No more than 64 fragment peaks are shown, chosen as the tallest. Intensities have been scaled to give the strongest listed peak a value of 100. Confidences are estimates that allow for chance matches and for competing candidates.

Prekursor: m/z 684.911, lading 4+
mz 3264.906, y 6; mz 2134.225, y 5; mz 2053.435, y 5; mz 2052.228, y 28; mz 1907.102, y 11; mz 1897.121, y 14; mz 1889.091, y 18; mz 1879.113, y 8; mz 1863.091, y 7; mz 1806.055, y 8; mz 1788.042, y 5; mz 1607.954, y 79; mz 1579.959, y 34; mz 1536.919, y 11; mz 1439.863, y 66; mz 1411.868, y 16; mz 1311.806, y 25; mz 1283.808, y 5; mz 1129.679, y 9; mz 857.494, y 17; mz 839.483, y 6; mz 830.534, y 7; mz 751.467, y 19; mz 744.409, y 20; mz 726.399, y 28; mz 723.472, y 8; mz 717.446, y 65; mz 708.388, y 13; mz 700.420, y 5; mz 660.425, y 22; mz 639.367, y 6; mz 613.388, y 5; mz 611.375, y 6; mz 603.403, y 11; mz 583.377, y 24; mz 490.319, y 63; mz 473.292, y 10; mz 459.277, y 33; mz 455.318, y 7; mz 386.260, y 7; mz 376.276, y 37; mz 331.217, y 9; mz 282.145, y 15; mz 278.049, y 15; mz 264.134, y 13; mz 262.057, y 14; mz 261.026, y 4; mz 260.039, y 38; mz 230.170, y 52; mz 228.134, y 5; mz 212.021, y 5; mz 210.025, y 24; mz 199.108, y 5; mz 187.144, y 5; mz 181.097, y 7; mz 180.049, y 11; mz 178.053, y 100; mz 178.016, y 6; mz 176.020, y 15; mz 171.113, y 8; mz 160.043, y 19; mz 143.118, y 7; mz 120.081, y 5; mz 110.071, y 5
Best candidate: (tmt)-TQPTSLPK(tmt)QPAPTTIGGLNK(tmt) (prob. 0.99)
Modified residues: a TMT 6/10/11-plex tag on the N-terminus, a TMT 6/10/11-plex tag on K8 and a TMT 6/10/11-plex tag on K20
Elemental formula: C114[13C]12H213N28[15N]3O35
Matched intensity: 66%
Stretches of unproven order: P3-S5, P7-K8, P12-T13
Fragment annotation:
mz 3264.906, y 6, annotation ?; mz 2134.225, y 5, annotation b17; mz 2053.435, y 5, annotation ?; mz 2052.228, y 28, annotation ?; mz 1907.102, y 11, annotation b14; mz 1897.121, y 14, annotation ?; mz 1889.091, y 18, annotation b14-H2O; mz 1879.113, y 8, annotation a14; mz 1863.091, y 7, annotation ?; mz 1806.055, y 8, annotation b13; mz 1788.042, y 5, annotation b13-H2O; mz 1607.954, y 79, annotation b11; mz 1579.959, y 34, annotation a11; mz 1536.919, y 11, annotation b10; mz 1439.863, y 66, annotation b9; mz 1411.868, y 16, annotation a9; mz 1311.806, y 25, annotation b8; mz 1283.808, y 5, annotation a8; mz 1129.679, y 9, annotation y9; mz 857.494, y 17, annotation b6; mz 839.483, y 6, annotation b6-H2O; mz 830.534, y 7, annotation y6; mz 751.467, y 19, annotation internal PK(tmt)QPA; mz 744.409, y 20, annotation b5; mz 726.399, y 28, annotation b5-H2O; mz 723.472, y 8, annotation ?; mz 717.446, y 65, annotation y5; mz 708.388, y 13, annotation ?; mz 700.420, y 5, annotation y5-NH3; mz 660.425, y 22, annotation y4; mz 639.367, y 6, annotation b4-H2O; mz 613.388, y 5, annotation ?; mz 611.375, y 6, annotation ?; mz 603.403, y 11, annotation y3; mz 583.377, y 24, annotation internal PK(tmt)Q; mz 490.319, y 63, annotation y2; mz 473.292, y 10, annotation y2-NH3; mz 459.277, y 33, annotation b2; mz 455.318, y 7, annotation internal PK(tmt); mz 386.260, y 7, annotation ?; mz 376.276, y 37, annotation y1; mz 331.217, y 9, annotation b1; mz 282.145, y 15, annotation ?; mz 278.049, y 15, annotation ?; mz 264.134, y 13, annotation ?; mz 262.057, y 14, annotation ?; mz 261.026, y 4, annotation ?; mz 260.039, y 38, annotation ?; mz 230.170, y 52, annotation tag ion; mz 228.134, y 5, annotation internal LN; mz 212.021, y 5, annotation ?; mz 210.025, y 24, annotation ?; mz 199.108, y 5, annotation internal PT; mz 187.144, y 5, annotation ?; mz 181.097, y 7, annotation internal PT-H2O; mz 180.049, y 11, annotation ?; mz 178.053, y 100, annotation ?; mz 178.016, y 6, annotation ?; mz 176.020, y 15, annotation ?; mz 171.113, y 8, annotation internal IG; mz 160.043, y 19, annotation ?; mz 143.118, y 7, annotation internal IG-CO; mz 120.081, y 5, annotation ?; mz 110.071, y 5, annotation ?

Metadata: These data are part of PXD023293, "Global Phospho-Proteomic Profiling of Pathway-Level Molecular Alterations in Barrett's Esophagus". The sample derives from Homo sapiens. Sample conditions: material: esophageal biopsy; multiplexed: Barrett's esophagus, paired adjacent normal and non-Barrett's control biopsies. The peptides result from digestion with trypsin. These spectra were measured on Q Exactive HF-X. The peak lists were processed by MaxQuant, which moves fragments of known charge to their 1+ m/z.